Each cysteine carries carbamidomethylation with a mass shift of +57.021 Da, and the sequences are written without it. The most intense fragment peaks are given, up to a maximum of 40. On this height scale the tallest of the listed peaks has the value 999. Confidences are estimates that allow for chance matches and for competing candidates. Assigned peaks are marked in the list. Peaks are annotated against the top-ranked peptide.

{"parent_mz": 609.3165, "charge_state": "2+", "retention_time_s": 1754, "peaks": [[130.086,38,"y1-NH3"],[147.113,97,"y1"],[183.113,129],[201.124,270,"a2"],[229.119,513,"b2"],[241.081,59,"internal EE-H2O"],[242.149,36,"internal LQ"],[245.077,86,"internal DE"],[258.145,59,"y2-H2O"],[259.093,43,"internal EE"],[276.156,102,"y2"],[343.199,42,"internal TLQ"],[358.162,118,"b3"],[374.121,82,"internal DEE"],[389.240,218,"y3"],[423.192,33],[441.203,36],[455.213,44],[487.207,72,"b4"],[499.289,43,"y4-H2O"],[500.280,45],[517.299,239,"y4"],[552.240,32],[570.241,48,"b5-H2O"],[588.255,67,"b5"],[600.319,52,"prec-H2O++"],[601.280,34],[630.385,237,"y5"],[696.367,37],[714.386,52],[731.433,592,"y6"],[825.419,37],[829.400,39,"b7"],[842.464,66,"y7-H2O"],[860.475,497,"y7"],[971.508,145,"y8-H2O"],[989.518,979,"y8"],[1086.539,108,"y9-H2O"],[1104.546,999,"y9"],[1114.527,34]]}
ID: LDEETLQLEK (0.99)
Mods: none | Formula: C52H88N12O21 | Mass error: -0.2 ppm | Share of listed intensity explained: 92% | Source protein: L-2,4-diaminobutyrate decarboxylase (ddc, A0A0D8FQK6) | Protein positions: 4-13 | Precursor neutral mass: 1216.618 Da | Stretches of unproven order: none

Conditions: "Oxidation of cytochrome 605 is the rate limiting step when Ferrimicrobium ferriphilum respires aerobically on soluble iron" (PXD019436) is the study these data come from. Taxon: Ferrimicrobium acidiphilum DSM 19497. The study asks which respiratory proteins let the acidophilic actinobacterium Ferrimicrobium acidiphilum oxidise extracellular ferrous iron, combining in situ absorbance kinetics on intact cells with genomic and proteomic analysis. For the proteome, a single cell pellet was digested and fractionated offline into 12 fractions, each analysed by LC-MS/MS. Cleaved with trypsin. Fragmentation: HCD; instrument: Orbitrap Fusion.